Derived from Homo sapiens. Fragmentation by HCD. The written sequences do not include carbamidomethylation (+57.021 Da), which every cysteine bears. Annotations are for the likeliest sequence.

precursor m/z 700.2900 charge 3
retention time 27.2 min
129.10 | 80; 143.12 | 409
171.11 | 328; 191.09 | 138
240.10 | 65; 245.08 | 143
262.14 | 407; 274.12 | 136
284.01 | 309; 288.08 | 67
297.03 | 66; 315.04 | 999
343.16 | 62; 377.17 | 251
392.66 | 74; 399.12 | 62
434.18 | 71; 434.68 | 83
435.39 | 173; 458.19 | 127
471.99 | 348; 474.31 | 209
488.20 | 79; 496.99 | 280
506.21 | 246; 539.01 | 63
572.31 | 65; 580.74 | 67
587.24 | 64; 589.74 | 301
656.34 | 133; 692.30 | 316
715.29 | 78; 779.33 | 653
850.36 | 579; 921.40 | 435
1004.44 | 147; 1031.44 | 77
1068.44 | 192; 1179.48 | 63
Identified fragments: 129.10 y1-H2O | 143.12 a2 | 171.11 b2 | 245.08 internal DE | 262.14 y2 | 274.12 internal SW | 288.08 internal GDD | 343.16 b4 | 377.17 y3 | 458.19 b5 | 488.20 y4-H2O | 506.21 y4 | 587.24 b6 | 589.74 y10-H2O^2 | 692.30 y5 | 715.29 b7 | 779.33 y6 | 850.36 y7 | 921.40 y8 | 1004.44 y9-CH4SO | 1031.44 b10 | 1068.44 y9 | 1179.48 y10-NH3
Candidate: VAGDDEQSTQM(ox)AASWEDDK - 99%
PTMs: oxidation on M11
Elemental formula: C84H127N23O38S
Theoretical neutral mass: 2097.8433 Da
Precursor error: +2.3 ppm
Explained intensity: 62%
Bonds covered: 13 of 18
Protein: UBX domain-containing protein 4 (UBXN4, Q92575)
Position in protein: 26-44
Observed mass: 2097.848 Da